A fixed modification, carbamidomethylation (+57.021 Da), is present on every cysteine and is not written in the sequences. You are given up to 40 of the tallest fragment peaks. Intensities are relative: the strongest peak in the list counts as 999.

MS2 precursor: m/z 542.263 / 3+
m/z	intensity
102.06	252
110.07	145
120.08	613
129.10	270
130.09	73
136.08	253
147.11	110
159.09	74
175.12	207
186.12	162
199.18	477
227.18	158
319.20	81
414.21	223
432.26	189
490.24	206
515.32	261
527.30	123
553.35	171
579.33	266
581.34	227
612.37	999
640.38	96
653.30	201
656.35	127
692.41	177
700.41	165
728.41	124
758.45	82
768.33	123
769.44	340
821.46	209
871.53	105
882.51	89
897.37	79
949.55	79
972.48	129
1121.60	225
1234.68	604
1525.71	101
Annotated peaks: {"y_1": 175.12, "y_3": 490.24, "y_4": 653.30, "y_5": 768.33, "y_6": 897.37, "y_11": 1525.71, "b_5": 581.34, "b_6": 728.41, "b_8": 972.48, "a_5": 553.35, "a_6": 700.41, "immonium E": 102.06, "immonium F": 120.08, "immonium Y": 136.08, "immonium W": 159.09}
First choice: VDRPLFEDYWER
Confidence: very strong, 99%
PTMs: none | Chemical formula: C75H105N19O22 | Explained intensity: 34% | Cleavages seen: 7 of 11 | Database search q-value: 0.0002 | Source protein: tRNA 4-demethylwyosine synthase (AdoMet-dependent) (Tb07.21H15.230, Q57XT3) | Protein positions: 603-614 | Observed mass: 1623.767 Da | Order not shown by the fragments: D2-L5, W10-E11

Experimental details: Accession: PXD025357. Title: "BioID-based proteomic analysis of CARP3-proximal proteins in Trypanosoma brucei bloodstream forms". Sampled organism(s): Trypanosoma brucei. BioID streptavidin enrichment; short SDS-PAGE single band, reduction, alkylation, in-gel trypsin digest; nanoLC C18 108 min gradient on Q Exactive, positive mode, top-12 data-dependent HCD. Conditions of this sample: material: cells; time: bloodstream form. The peptides come from proteins digested with trypsin. Mass spectrometer used: Q Exactive. The software merged each recognised isotope cluster into one peak at charge 1.